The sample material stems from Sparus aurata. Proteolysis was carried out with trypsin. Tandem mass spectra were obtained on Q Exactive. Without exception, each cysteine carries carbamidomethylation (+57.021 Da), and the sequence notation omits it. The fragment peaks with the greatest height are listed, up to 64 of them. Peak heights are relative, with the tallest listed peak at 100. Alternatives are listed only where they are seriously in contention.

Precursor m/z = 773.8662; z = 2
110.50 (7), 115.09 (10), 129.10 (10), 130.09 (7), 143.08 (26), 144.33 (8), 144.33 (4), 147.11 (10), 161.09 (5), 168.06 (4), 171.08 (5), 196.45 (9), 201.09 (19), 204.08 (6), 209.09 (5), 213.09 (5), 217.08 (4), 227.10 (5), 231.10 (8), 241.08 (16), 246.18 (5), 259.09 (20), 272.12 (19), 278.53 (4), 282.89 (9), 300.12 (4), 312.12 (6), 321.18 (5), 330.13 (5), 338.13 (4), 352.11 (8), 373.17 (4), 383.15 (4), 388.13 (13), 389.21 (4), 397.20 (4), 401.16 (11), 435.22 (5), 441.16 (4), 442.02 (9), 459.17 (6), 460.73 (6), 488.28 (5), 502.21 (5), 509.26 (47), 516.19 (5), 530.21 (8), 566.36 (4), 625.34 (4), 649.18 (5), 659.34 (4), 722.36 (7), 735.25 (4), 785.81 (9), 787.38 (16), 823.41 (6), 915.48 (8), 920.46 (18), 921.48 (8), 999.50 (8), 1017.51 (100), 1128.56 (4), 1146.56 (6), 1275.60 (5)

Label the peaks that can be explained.
147.11 y1
321.18 y3
435.22 y4
722.36 y7
823.41 y8
920.46 y9
460.73 y9++
1017.51 y10
509.26 y10++
1146.56 y11
1275.60 y12
143.08 b2
272.12 b3
401.16 b4
530.21 b5
129.10 y1-H2O
130.09 y1-NH3
999.50 y10-H2O
383.15 b4-H2O
115.09 a2
373.17 a4
502.21 a5
201.09 int. AE
209.09 int. EP-H2O
227.10 int. EP
231.10 int. EE-CO
241.08 int. EE-H2O
259.09 int. EE
312.12 int. AEE-H2O
330.13 int. AEE
388.13 int. EEE
397.20 int. PPTT
459.17 int. AEEE

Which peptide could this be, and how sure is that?
AAEEEPPTTSVNSSK
Chance of being right: 0.99